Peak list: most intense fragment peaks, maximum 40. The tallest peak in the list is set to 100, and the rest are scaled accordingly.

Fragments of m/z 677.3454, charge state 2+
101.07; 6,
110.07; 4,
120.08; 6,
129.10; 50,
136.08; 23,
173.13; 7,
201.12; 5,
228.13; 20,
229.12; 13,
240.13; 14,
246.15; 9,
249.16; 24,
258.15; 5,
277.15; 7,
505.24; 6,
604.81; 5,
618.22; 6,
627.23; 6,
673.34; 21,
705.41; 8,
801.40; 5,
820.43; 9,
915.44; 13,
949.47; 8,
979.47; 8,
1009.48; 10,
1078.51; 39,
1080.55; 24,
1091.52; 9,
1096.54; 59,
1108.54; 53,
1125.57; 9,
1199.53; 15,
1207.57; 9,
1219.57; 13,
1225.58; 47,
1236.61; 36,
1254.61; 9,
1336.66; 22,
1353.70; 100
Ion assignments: y9+ (1096.54); b9+ (1108.54); y10+ (1225.58); b10+ (1236.61); a9+ (1080.55); y2-H2O+ (228.13); b2-H2O+ (240.13); y2-NH3+ (229.12); b10-NH3+ (1219.57); b8+ (1009.48); y10-H2O+ (1207.57); y2+ (246.15); b9-NH3+ (1091.52); y7+ (820.43); y6+ (705.41); y8+ (949.47); immonium Q (101.07); immonium F (120.08); b8++ (505.24); b2+ (258.15)
Peptide: KEFEDRGFVQV - very high
Modifications: none
Intensity explained: 49%
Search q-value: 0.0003
Measured neutral mass: 1352.676 Da
Residues the ladder does not order: R6-F8

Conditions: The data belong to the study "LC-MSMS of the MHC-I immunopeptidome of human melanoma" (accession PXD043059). The biological material was derived from Homo sapiens. Sample details: extract: MHC class I immunoprecipitated peptides. These peptides were analyzed without prior protease digestion. Instrument of acquisition: orbitrap.